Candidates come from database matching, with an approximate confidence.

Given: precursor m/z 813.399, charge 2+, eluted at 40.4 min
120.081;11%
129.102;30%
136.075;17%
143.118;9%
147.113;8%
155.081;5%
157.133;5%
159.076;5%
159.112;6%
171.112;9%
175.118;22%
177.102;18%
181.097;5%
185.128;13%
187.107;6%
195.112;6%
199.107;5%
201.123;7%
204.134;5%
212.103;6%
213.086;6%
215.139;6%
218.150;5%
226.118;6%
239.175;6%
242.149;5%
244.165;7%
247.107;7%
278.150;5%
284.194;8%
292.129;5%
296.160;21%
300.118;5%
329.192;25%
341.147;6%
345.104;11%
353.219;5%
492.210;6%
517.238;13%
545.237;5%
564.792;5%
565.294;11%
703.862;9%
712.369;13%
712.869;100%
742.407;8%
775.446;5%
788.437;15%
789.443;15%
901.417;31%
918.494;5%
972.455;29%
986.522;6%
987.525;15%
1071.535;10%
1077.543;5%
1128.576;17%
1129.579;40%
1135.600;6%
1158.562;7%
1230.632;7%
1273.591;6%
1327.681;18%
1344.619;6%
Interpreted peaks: 175.118 = y1 | 788.437 = y7 | 1128.576 = y10 | 564.792 = y10++ | 712.369 = y13++ | 300.118 = b3 | 120.081 = imm F
Putative IDs:
  SDPPTPNEPFAVQAR (0.90)
Theoretical neutral mass: 1624.7845 Da
Matched intensity: 12%
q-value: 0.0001
From protein: TNase-like domain-containing protein (PHATRDRAFT_50440, B7GE46)
Organism: Phaeodactylum tricornutum
Precursor neutral mass: 1624.783 Da
Residues whose order the peaks leave open: S1-D2, P4-T5, P6-E8, P9-A14

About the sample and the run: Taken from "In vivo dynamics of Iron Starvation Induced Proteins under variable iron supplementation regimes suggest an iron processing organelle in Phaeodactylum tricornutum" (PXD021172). The specimen is from Phaeodactylum tricornutum. The sample: material: cells. Proteins were proteolysed with trypsin. Analysis was carried out on Q Exactive Plus.